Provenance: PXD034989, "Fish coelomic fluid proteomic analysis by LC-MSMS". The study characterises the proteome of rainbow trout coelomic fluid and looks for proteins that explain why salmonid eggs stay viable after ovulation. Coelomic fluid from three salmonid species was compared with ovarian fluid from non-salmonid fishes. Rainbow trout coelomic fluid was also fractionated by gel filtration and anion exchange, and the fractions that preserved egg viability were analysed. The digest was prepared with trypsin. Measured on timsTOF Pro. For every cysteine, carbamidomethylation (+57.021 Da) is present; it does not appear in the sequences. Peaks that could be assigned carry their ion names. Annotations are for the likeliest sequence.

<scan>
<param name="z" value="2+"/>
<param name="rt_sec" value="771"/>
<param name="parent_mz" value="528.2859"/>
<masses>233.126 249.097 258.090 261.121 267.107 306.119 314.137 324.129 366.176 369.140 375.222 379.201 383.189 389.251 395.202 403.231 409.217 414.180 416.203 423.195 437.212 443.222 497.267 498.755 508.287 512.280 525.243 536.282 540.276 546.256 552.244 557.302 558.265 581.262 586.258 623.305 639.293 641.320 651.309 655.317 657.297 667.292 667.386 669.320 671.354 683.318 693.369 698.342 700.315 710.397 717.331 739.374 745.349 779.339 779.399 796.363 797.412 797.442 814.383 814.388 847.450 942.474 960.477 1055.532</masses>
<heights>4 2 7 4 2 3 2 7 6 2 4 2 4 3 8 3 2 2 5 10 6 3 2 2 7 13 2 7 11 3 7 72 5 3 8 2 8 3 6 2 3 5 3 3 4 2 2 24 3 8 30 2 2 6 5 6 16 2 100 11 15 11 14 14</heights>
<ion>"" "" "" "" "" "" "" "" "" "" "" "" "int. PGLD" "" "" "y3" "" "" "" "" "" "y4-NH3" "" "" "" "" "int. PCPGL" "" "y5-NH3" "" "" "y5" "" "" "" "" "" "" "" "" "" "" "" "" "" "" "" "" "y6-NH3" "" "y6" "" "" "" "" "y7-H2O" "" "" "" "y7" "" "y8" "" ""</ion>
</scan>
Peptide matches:
1. LKPCPGLDR [0.99]
Modified residues: only the fixed ones
Chemical formula: C45H78N14O13S
Observed mass: 1054.557 Da